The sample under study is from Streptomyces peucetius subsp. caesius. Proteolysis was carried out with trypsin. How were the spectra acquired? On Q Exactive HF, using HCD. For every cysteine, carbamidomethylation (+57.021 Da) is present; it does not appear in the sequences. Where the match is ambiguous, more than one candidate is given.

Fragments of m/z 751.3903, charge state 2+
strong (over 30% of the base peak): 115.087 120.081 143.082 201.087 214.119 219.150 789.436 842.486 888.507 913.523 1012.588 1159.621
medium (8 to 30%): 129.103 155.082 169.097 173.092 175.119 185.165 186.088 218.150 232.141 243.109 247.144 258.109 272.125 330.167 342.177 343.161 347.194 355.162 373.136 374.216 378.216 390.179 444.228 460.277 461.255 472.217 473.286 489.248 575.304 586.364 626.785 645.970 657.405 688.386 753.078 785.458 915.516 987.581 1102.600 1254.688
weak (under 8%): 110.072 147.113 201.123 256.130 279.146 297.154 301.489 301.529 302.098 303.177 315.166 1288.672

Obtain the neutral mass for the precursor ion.
It is 1500.766 Da, since (m/z − 1.00728) × 2 gives that value.

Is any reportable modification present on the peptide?
None to report.

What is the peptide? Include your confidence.
* AAAEGDVVTIDLEAK - 99%

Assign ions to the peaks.
y1 +K = 147.113, y2 +A = 218.150, y3 +E = 347.194, y4 +L = 460.277, y5 +D = 575.304, y6 +I = 688.386, y7 +T = 789.436, y8 +V = 888.507, y9 +V = 987.581, y10 +D = 1102.600, y11 +G = 1159.621, y12 +E = 1288.672, b2 +AA = 143.082, b3 +A = 214.119, b4 +E = 343.161, y1-H2O = 129.103, y2-NH3 = 201.123, y3-NH3 = 330.167, a2 = 115.087, a4 = 315.166, internal AEG = 258.109, internal AAE = 272.125, internal EGD = 302.098, internal AEGD = 373.136

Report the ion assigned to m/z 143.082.
That's b2 at m/z 143.082, in other words the first 2 residues (AA), charge 1+.

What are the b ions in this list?
b2, b3 and b4.

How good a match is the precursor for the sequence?
Theoretical m/z 751.3909; mass error -0.7 ppm.

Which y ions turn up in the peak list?
y1, y2, y3, y4, y5, y6, y7, y8, y9, y10, y11 and y12.